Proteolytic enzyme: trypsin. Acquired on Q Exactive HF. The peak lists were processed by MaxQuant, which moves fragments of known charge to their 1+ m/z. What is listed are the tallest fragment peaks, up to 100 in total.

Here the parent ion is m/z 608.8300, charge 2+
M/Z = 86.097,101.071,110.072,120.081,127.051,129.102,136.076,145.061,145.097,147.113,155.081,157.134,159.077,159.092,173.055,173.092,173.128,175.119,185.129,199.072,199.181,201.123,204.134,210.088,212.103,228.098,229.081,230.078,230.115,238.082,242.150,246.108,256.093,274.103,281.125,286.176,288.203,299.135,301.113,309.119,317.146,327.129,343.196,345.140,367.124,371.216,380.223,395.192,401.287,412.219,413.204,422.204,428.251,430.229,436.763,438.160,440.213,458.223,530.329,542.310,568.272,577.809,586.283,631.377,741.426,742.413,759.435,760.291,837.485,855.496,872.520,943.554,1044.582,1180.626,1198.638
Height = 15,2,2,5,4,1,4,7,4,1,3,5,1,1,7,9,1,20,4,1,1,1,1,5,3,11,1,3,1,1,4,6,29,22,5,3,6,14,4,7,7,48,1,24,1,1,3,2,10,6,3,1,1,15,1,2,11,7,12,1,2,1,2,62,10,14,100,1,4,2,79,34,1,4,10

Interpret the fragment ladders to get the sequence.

The precursor's neutral mass is 1215.645 Da, given m/z 608.8300 and charge 2+.

y series from the C-terminal end, starting value H2O + H+ (19.018):
y1 175.119: +156.101 = R
y2 288.203: +113.084 = L/I
y3 401.287: +113.084 = L/I
y4 530.329: +129.042 = E
y5 631.377: +101.048 = T
y6 759.435: +128.058 = Q
y7 872.520: +113.085 = L/I
y8 943.554: +71.034 = A
Beyond the last y ion, up to the whole peptide (MH+): 273.10 = tentatively C(+57.02) + L/I, or S + W, order unknown

b series, N-terminal end first, starting from the mass of a proton (1.007):
b2 173.055: +172.048 = tentatively D + G, order unknown
b3 274.103: +101.048 = T
b4 345.140: +71.037 = A
b5 458.223: +113.083 = L/I
b6 586.283: +128.060 = Q

From these steps alone: <gap 172.048>TALQTELLR. Any L could be I.

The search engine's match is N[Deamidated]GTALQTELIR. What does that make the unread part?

172.048 = N[Deamidated]G (calculated 172.048)
The whole peptide comes to 1215.646 Da, against 1215.645 measured.

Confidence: very high, 99%
Assignments:
mz,ion
86.097,immonium L/I
101.071,immonium Q
145.061,a2
145.097,internal TA-CO
155.081,internal TA-H2O
157.134,internal AL-CO
159.077,internal GT
173.055,b2
173.092,internal TA
175.119,y1
185.129,internal AL
212.103,internal QT-H2O
230.115,internal QT
242.150,internal LQ
246.108,a3
256.093,b3-H2O
274.103,b3
286.176,internal TAL
288.203,y2
317.146,a4
327.129,b4-H2O
343.196,internal LQT
345.140,b4
371.216,y6-H2O 2+
380.223,y6 2+
401.287,y3
428.251,y7-NH3 2+
430.229,a5
436.763,y7 2+
440.213,b5-H2O
458.223,b5
530.329,y4
542.310,y10-H2O 2+
568.272,b6-H2O
586.283,b6
631.377,y5
741.426,y6-H2O
742.413,y6-NH3
759.435,y6
855.496,y7-NH3
872.520,y7
943.554,y8